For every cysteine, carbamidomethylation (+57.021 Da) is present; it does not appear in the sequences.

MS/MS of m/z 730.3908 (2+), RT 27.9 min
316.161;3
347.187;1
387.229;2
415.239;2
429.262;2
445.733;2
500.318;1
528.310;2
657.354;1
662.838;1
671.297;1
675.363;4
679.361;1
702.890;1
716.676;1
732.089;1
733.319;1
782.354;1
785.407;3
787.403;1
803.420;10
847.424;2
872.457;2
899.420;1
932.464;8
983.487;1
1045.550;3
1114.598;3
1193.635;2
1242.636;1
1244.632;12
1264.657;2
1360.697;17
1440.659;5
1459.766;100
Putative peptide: VPAFIEQSQLEAK - 0.99
Mods: none; Calculated monoisotopic mass: 1458.7718 Da; Error: -3.3 ppm; Explained intensity: 78%; Backbone bonds with an ion: 8 of 12; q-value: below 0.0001; Source protein: SEC7 domain-containing protein (PDIGIT_LOCUS1931, A0A9W4U490); Taxon: Periconia digitata; Neutral mass: 1458.767 Da; Order taken from the database: P2-F4, Q9-L10, A12-K13
Fragment annotation: 316.16: internal PAF; 347.19: y3; 415.24: b4; 500.32: a5; 528.31: b5; 657.35: b6; 675.36: y6; 785.41: b7; 803.42: y7; 872.46: b8; 932.46: y8; 983.49: b9-17; 1045.55: y9; 1242.64: b11; 1360.70: y12; 1459.77: prec

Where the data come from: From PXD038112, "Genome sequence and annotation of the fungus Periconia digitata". Source organism: Periconia digitata. Sample details: strain: Y3 (CNCM I-4278); material: mycelium. Protein cleavage by trypsin. Source instrument: timsTOF Pro.